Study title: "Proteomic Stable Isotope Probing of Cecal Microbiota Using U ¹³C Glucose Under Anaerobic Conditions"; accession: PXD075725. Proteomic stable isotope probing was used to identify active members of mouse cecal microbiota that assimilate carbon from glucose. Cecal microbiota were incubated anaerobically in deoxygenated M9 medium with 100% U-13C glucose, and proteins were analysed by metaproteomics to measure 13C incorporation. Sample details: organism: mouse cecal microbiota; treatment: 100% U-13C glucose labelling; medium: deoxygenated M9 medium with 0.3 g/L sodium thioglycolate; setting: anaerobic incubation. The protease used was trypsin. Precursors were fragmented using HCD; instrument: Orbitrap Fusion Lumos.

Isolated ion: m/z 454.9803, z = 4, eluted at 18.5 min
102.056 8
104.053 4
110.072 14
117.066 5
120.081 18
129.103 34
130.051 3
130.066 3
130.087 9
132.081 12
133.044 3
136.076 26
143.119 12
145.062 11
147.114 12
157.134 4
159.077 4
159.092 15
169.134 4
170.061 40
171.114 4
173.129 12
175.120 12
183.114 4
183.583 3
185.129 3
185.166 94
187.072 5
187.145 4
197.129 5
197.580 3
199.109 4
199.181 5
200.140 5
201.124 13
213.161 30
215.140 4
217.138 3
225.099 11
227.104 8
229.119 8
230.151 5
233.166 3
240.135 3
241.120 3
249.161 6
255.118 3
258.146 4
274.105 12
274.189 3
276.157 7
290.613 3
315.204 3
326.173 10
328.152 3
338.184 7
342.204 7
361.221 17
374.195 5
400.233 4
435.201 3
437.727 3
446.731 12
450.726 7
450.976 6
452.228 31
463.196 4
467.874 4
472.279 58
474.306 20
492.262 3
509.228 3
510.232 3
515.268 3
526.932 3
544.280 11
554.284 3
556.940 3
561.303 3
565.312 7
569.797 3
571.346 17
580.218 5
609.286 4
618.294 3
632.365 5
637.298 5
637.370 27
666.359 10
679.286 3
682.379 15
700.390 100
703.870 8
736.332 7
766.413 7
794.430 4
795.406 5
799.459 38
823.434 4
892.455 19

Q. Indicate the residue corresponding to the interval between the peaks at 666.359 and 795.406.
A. Peak-to-peak difference 129.047; matches glutamate (E), residue mass 129.043.

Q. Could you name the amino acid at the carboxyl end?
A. R, that is, arginine.

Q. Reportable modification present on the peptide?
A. Negative.

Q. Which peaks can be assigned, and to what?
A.
452.228 → y3
136.076 → Imm-Y
892.455 → y7
159.092 → Imm-W
110.072 → Imm-H
175.120 → y1
446.731 → y7²⁺
544.280 → y14³⁺
666.359 → y5
703.870 → y12²⁺
102.056 → Imm-E
565.312 → y4
338.184 → y2
450.726 → parent-NH3⁴⁺
450.976 → parent-NH3⁴⁺+i
795.406 → y6
618.294 → b11-NH3²⁺
515.268 → y13³⁺
435.201 → y3-NH3
561.303 → y9²⁺
437.727 → y7-H2O²⁺

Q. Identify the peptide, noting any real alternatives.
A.
#1 WSHGEVTKPETINYR [almost certain, 99%]

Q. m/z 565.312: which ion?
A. m/z 565.312: y4, the last 4 residues (INYR), charge 1+.

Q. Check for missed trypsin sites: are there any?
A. No missed cleavages.